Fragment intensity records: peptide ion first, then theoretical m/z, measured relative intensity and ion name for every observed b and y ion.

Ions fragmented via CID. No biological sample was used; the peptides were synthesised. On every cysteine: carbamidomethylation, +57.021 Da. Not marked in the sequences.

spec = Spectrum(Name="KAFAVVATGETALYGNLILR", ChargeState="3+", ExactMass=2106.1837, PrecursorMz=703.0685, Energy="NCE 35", mz_array=np.array([200.1394, 201.1472, 259.1603, 288.2030, 343.2214, 344.2130, 347.2078, 394.7369, 401.2871, 418.2449, 423.2476, 424.7531, 481.2951, 487.7689, 514.3712, 517.3133, 538.2928, 567.3375, 573.8113, 616.3817, 628.4141, 630.3533, 631.8588, 660.3695, 685.4355, 687.4188, 710.8934, 711.8850, 740.3958, 746.4119, 795.9461, 797.4172, 845.4803, 845.4880, 848.4988, 853.9592, 880.9989, 910.5013, 954.5331, 961.5829, 974.5306, 990.0516, 1032.6200, 1075.5782, 1133.6677, 1146.6154, 1259.6995, 1262.7103, 1319.7318, 1422.7627, 1479.7842]), intensity_array=np.array([1, 1, 1, 22, 1, 1, 1, 1, 18, 3, 1, 5, 5, 3, 7, 17, 5, 3, 14, 11, 21, 45, 11, 5, 100, 13, 1, 5, 10, 2, 4, 7, 6, 6, 56, 33, 9, 54, 3, 19, 3, 2, 4, 2, 2, 6, 4, 1, 1, 1, 1]), assignment=["b2", "y3++", "b5++", "y2", "y6++", "b7++", "b3", "b8++", "y3", "b4", "b9++", "y7++", "y8++", "b10++", "y4", "b5", "b11++", "y10++", "b12++", "b6", "y5", "b13++", "y11++", "y12++", "y6", "b7", "y13++", "b14++", "b15++", "y14++", "y15++", "b16++", "y16++", "b9", "y7", "b17++", "y17++", "b18++", "y18++", "y8", "b10", "y19++", "y9", "b11", "y10", "b12", "b13", "y11", "y12", "b14", "b15"])

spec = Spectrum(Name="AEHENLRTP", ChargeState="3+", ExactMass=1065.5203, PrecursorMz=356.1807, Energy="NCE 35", mz_array=np.array([116.0706, 187.1133, 201.0870, 217.1183, 234.0979, 291.1194, 300.6768, 338.1459, 347.6614, 373.2194, 425.7119, 433.7276, 467.1885, 476.2358, 486.3035, 498.2489, 581.2314, 600.3464, 729.3890]), intensity_array=np.array([10, 4, 8, 10, 11, 14, 2, 59, 100, 76, 16, 25, 8, 46, 19, 31, 17, 1, 1]), assignment=["y1", "y3++", "b2", "y2", "b4++", "b5++", "y5++", "b3", "b6++", "y3", "b7++", "y7++", "b4", "b8++", "y4", "y8++", "b5", "y5", "y6"])

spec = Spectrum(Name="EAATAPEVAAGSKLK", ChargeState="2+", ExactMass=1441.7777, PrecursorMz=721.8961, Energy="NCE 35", mz_array=np.array([201.0870, 260.1969, 272.1241, 373.1718, 387.2476, 388.2918, 444.2089, 451.7689, 475.3239, 500.2953, 532.3453, 535.8138, 541.2617, 586.3377, 592.3013, 603.3824, 621.8563, 648.8433, 657.3748, 670.3043, 674.4196, 769.3727, 773.4880, 840.4098, 902.5306, 911.4469, 968.4683, 999.5833, 1055.5004, 1070.6205, 1171.6681, 1183.5953, 1242.7052, 1296.6794, 1313.7423]), intensity_array=np.array([1, 1, 3, 2, 1, 1, 6, 1, 1, 12, 5, 6, 1, 12, 1, 7, 15, 1, 4, 1, 9, 1, 5, 1, 2, 1, 1, 100, 1, 16, 5, 1, 1, 2, 1]), assignment=["b2", "y2", "b3", "b4", "y8++", "y3", "b5", "y9++", "y4", "y10++", "y5", "y11++", "b6", "y12++", "b13++", "y6", "y13++", "b14++", "y14++", "b7", "y7", "b8", "y8", "b9", "y9", "b10", "b11", "y10", "b12", "y11", "y12", "b13", "y13", "b14", "y14"])

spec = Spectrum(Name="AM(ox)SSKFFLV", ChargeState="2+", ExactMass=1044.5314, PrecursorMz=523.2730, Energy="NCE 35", mz_array=np.array([219.0798, 231.1703, 261.1230, 306.1118, 334.6573, 378.2387, 393.1439, 408.1915, 414.2367, 464.7335, 487.7544, 653.4021, 668.3073, 740.4341, 815.3756, 827.4662, 928.4597]), intensity_array=np.array([12, 16, 3, 4, 1, 2, 5, 11, 1, 100, 6, 3, 5, 6, 34, 50, 48]), assignment=["b2", "y2", "b5++", "b3", "b6++", "y3", "b4", "b7++", "y7++", "b8++", "y8++", "y5", "b6", "y6", "b7", "y7", "b8"])

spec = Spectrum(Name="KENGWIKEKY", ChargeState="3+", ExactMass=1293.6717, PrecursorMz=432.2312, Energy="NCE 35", mz_array=np.array([182.0812, 186.5975, 215.1082, 220.1130, 258.1448, 284.1605, 308.1479, 310.1761, 340.7025, 372.1878, 429.2092, 439.2187, 462.2529, 493.2587, 519.2744, 567.3137, 583.7957, 615.2885, 680.3978, 728.3726, 856.4676, 866.4771, 923.4985, 985.5101]), intensity_array=np.array([48, 1, 1, 1, 6, 11, 5, 17, 25, 6, 1, 10, 7, 12, 40, 64, 100, 18, 37, 10, 8, 1, 2, 5]), assignment=["y1", "b3++", "b4++", "y3++", "b2", "y4++", "b5++", "y2", "y5++", "b3", "b4", "y3", "y7++", "b8++", "y8++", "y4", "y9++", "b5", "y5", "b6", "b7", "y6", "y7", "b8"])

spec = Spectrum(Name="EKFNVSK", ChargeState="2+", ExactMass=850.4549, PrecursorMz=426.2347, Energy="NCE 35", mz_array=np.array([147.1128, 224.1317, 234.1448, 258.1448, 260.1317, 333.2133, 353.1819, 361.7134, 405.2133, 447.2562, 519.2562, 594.3246, 618.3246, 705.3566, 722.4196]), intensity_array=np.array([24, 3, 34, 5, 7, 21, 14, 62, 74, 21, 1, 100, 6, 27, 24]), assignment=["y1", "y4++", "y2", "b2", "b4++", "y3", "b6++", "y6++", "b3", "y4", "b4", "y5", "b5", "b6", "y6"])

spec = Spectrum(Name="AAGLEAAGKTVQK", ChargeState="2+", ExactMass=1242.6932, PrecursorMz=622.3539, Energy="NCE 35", mz_array=np.array([200.1030, 275.1714, 313.1870, 366.2242, 374.2398, 385.2138, 401.7427, 442.2296, 466.2640, 475.2875, 485.2718, 513.2667, 522.8060, 549.3011, 551.3168, 584.3038, 586.8353, 603.3824, 641.3253, 660.4039, 731.4410, 769.4203, 802.4781, 870.4680, 931.5208, 969.5364, 1044.6047, 1097.5950, 1101.6262]), intensity_array=np.array([13, 11, 13, 1, 7, 2, 3, 18, 12, 36, 9, 23, 15, 2, 49, 27, 13, 14, 5, 93, 76, 15, 100, 13, 80, 27, 2, 35, 5]), assignment=["b3", "y2", "b4", "y7++", "y3", "b9++", "y8++", "b5", "y9++", "y4", "b11++", "b6", "y10++", "b12++", "y11++", "b7", "y12++", "y5", "b8", "y6", "y7", "b9", "y8", "b10", "y9", "b11", "y10", "b12", "y11"])

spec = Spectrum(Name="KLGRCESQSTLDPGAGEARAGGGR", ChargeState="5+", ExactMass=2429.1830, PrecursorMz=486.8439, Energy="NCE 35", mz_array=np.array([145.0846, 150.1075, 152.4411, 175.1190, 191.7787, 205.7847, 215.4577, 228.1581, 232.1404, 242.1863, 248.7989, 258.4720, 277.4791, 277.8096, 287.1644, 289.1619, 299.2078, 301.1581, 308.1734, 320.1653, 322.6830, 349.5064, 352.5162, 372.6947, 383.1890, 387.2043, 390.8585, 415.7150, 417.2205, 420.8837, 428.5532, 451.2336, 455.3089, 459.2260, 479.7443, 480.2400, 491.5769, 510.5841, 523.7560, 528.2707, 534.2631, 553.2703, 562.9433, 573.3216, 574.2798, 585.7842, 596.2845, 605.9575, 615.3395, 619.9635, 630.8219, 642.3262, 644.3587, 659.3011, 688.3354, 695.6763, 711.3348, 714.6834, 730.3419, 733.6906, 736.3660, 736.8618, 744.3821, 752.6977, 765.3725, 773.4012, 800.3953, 800.8911, 829.4017, 830.4227, 831.4141, 901.4598, 929.4416, 959.4727, 988.4479, 1066.4985, 1147.5525]), intensity_array=np.array([1, 1, 1, 1, 1, 1, 1, 1, 1, 1, 1, 1, 1, 1, 1, 1, 1, 2, 1, 1, 6, 1, 100, 1, 1, 3, 15, 25, 3, 2, 2, 9, 3, 10, 7, 9, 1, 6, 2, 24, 12, 3, 1, 1, 12, 10, 1, 4, 1, 1, 15, 3, 1, 1, 66, 1, 1, 1, 1, 1, 1, 1, 1, 1, 10, 1, 1, 1, 1, 1, 1, 1, 1, 1, 1, 1, 1]), assignment=["y3++", "b3++", "b4+++", "y1", "y6+++", "b5+++", "y7+++", "b4++", "y2", "b2", "b6+++", "y8+++", "y9+++", "b7+++", "y6++", "y3", "b3", "y10+++", "b5++", "y11+++", "y7++", "b9+++", "y12+++", "b6++", "b10+++", "y8++", "y13+++", "y9++", "y5", "b11+++", "y14+++", "y10++", "b4", "b12+++", "y11++", "b8++", "b13+++", "b14+++", "b9++", "y12++", "b15+++", "b16+++", "y18+++", "y6", "b10++", "y13++", "b17+++", "y19+++", "b5", "b18+++", "b11++", "y14++", "y7", "y20+++", "b12++", "b20+++", "y21+++", "b21+++", "y22+++", "b22+++", "y16++", "b13++", "b6", "b23+++", "b14++", "y8", "y17++", "b15++", "b16++", "y9", "b7", "y10", "b18++", "b8", "y20++", "y21++", "b10"])

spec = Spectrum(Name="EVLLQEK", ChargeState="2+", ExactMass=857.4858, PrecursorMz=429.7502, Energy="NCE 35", mz_array=np.array([147.1128, 229.1183, 259.1526, 276.1554, 315.6947, 342.2024, 404.2140, 455.2864, 517.2980, 583.3450, 630.3821, 712.3876, 729.4505]), intensity_array=np.array([3, 6, 1, 30, 32, 2, 100, 1, 51, 1, 26, 1, 1]), assignment=["y1", "b2", "y4++", "y2", "y5++", "b3", "y3", "b4", "y4", "b5", "y5", "b6", "y6"])

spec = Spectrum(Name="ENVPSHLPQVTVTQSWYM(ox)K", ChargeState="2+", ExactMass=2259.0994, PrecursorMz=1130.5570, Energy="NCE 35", mz_array=np.array([343.1612, 440.2140, 457.2115, 527.2460, 551.2880, 580.2762, 643.2908, 651.3461, 664.3049, 701.8699, 730.3229, 742.3661, 777.3890, 809.4152, 858.3815, 867.4376, 874.4418, 902.4548, 959.4291, 959.4800, 983.9865, 1002.5003, 1009.0142, 1057.5043, 1058.4976, 1066.0356, 1101.5687, 1159.5452, 1202.6165, 1258.6136, 1301.6848, 1386.6722, 1483.7250, 1530.7911, 1596.8091, 1617.8231, 1733.8679, 1803.9025, 1820.9000, 1917.9528, 1966.9657]), intensity_array=np.array([1, 1, 3, 1, 1, 1, 3, 1, 6, 1, 7, 1, 40, 1, 4, 8, 2, 3, 55, 55, 6, 5, 10, 6, 7, 9, 10, 13, 1, 5, 9, 1, 100, 7, 15, 3, 3, 3, 1, 2, 2]), assignment=["b3", "b4", "y3", "b5", "b10++", "y9++", "y4", "b12++", "b6", "b13++", "y5", "y12++", "b7", "b15++", "y6", "y14++", "b8", "b16++", "y7", "y16++", "b17++", "b9", "y17++", "b18++", "y8", "y18++", "b10", "y9", "b11", "y10", "b12", "y11", "y12", "b14", "y13", "b15", "y14", "b16", "y15", "y16", "b17"])

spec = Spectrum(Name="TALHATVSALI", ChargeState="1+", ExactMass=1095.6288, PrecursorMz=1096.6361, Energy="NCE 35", mz_array=np.array([423.2350, 494.2722, 502.3235, 595.3198, 603.3712, 674.4083, 694.3882, 781.4203, 811.4672, 852.4574, 924.5513, 965.5414]), intensity_array=np.array([2, 6, 1, 5, 1, 1, 21, 9, 4, 29, 2, 100]), assignment=["b4", "b5", "y5", "b6", "y6", "y7", "b7", "b8", "y8", "b9", "y9", "b10"])

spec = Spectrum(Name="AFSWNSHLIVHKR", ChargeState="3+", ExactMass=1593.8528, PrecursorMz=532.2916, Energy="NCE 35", mz_array=np.array([175.1190, 219.1128, 270.1743, 303.2139, 306.1448, 326.7163, 383.2583, 440.2728, 451.7878, 472.2247, 492.2242, 495.3038, 528.7667, 539.3412, 552.3253, 578.3009, 606.2671, 645.3649, 646.8304, 652.4253, 688.8809, 693.2991, 762.4152, 765.5094, 830.3580, 902.5683, 943.4421, 989.6003, 1056.5261, 1103.6432, 1155.5946, 1289.7225]), intensity_array=np.array([12, 11, 3, 4, 3, 4, 7, 12, 12, 9, 11, 20, 1, 5, 12, 3, 2, 32, 8, 6, 100, 4, 9, 5, 2, 7, 1, 1, 1, 1, 1, 1]), assignment=["y1", "b2", "y4++", "y2", "b3", "y5++", "y6++", "y3", "y7++", "b8++", "b4", "y8++", "b9++", "y4", "y9++", "b10++", "b5", "y10++", "b11++", "y5", "y11++", "b6", "y12++", "y6", "b7", "y7", "b8", "y8", "b9", "y9", "b10", "y10"])